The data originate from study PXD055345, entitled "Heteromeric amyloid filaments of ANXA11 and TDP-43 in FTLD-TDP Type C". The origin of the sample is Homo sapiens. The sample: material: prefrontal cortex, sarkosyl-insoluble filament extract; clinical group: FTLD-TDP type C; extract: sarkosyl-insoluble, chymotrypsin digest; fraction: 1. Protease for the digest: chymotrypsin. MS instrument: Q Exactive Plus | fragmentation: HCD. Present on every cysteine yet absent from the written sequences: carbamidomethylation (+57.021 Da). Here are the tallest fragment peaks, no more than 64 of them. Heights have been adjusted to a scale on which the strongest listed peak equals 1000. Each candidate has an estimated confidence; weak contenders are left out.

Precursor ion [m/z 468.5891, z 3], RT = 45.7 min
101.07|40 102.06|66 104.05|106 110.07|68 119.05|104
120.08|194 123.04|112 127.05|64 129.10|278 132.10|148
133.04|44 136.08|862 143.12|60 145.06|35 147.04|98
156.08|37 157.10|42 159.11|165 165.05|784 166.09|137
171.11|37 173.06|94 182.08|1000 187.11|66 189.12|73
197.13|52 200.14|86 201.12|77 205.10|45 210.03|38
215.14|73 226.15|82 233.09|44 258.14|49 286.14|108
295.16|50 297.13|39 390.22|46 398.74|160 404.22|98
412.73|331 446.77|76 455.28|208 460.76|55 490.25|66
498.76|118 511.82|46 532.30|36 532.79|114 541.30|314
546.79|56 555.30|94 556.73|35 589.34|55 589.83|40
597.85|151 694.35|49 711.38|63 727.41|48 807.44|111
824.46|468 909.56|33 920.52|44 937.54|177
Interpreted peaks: 182.08 y1 +Y; 295.16 y2 +I; 173.06 b2 +GD; 286.14 b3 +L; 498.76 b9(2+); 555.30 b10(2+) +I; 490.25 b9-NH3(2+); 546.79 b10-NH3(2+); 145.06 a2; 258.14 a3; 711.38 internal-PKNKEN; 102.06 immonium E; 136.08 immonium Y
Peptide call: GDLPKNKENIIY [99%]
Modifications: none
Calculated monoisotopic mass: 1402.7456 Da
Cleavages seen: 5 of 11
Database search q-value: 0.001
Species: Homo sapiens
Order not shown by the fragments: G1-D2, P4-N9